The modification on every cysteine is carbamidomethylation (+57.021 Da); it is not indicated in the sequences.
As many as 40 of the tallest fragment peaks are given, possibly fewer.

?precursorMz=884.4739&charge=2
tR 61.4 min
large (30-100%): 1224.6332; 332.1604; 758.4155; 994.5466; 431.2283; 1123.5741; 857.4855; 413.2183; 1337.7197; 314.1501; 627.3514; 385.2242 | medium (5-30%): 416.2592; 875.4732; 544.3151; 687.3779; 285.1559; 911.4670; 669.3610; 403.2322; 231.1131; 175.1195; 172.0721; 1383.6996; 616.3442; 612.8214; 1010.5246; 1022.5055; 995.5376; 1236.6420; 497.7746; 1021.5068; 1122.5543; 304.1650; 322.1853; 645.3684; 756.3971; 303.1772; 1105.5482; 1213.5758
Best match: (+26)-FGTVLTEHVAAAELGAR
Confidence: 0.85
Other possibilities: something unlisted (confidence 0.15)
Modified residues: an acetaldehyde adduct on the N-terminus
Calculated monoisotopic mass: 1766.9315 Da
Mass error: +1.0 ppm
Backbone bonds with an ion: 13 of 16
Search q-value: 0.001
From protein: 5-hydroxymethyl-dUMP N-hydrolase (DNPH1, O43598)
Location: 49-65
Residues whose order the peaks leave open: F1-G2, A12-E13, G15-A16
Peak annotations: y1 175.12, y3 303.18, y4 416.26, y6 616.34, y7 687.38, y8 758.42, y9 857.49, y10 994.55, y10²⁺ 497.77, y11 1123.57, y12 1224.63, y12²⁺ 612.82, y13 1337.72, y13²⁺ 669.36, b2 231.11, b3 332.16, b4 431.23, b5 544.32, b6 645.37, b8 911.47, b9 1010.52, b3-H2O 314.15, b4-H2O 413.22, b6-H2O 627.35, b7-H2O 756.40, a3 304.17, a4 403.23, p-H2O²⁺ 875.47

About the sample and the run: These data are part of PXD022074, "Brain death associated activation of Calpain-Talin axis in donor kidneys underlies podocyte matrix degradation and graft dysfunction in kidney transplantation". Sample species: Homo sapiens. Sample conditions: run type: fraction series; material: kidney cortex biopsy, pooled; fraction: gel slice 21. The protein sample was treated with trypsin for digestion. Note that the instrument was Q Exactive HF.